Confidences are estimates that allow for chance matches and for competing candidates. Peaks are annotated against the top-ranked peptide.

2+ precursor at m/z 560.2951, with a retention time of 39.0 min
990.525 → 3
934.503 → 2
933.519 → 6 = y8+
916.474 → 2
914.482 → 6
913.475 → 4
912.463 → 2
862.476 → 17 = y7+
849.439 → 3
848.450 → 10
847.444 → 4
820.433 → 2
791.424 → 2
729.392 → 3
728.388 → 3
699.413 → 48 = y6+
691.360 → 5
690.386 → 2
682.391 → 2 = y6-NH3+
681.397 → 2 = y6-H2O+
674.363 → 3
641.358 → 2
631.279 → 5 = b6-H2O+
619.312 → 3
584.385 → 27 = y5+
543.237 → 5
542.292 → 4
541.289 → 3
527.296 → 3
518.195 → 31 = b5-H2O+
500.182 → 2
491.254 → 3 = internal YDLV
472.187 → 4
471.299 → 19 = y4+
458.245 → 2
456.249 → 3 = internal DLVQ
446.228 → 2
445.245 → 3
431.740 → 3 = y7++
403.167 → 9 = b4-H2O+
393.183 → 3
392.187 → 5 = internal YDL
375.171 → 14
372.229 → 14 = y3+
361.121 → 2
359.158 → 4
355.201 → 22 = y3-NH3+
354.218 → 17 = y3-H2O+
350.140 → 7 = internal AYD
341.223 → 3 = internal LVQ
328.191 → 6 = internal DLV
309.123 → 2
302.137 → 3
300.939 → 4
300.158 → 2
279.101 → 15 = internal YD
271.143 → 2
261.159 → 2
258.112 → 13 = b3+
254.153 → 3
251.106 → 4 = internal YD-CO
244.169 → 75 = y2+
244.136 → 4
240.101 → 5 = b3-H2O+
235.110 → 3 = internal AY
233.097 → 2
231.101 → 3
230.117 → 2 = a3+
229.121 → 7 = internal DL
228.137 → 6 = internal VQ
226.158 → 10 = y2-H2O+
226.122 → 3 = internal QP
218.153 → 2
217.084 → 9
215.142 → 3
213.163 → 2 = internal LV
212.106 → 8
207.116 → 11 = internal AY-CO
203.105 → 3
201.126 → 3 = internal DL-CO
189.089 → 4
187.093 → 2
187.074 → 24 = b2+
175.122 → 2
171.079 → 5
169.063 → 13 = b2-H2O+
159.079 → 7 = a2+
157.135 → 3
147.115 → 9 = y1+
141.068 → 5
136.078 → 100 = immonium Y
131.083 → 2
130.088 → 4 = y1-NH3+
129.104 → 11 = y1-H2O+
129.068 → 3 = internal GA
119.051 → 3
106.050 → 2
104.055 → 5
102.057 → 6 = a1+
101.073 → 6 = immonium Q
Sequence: EGAYDLVQPK
Confidence: very strong
Modifications: none; Precursor mass error: +13.3 ppm; Intensity explained: 75%; Bond coverage: 8 of 9; Neutral mass: 1118.576 Da

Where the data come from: The digestion used trypsin. Data were collected with HCD fragmentation on Q Exactive HF-X.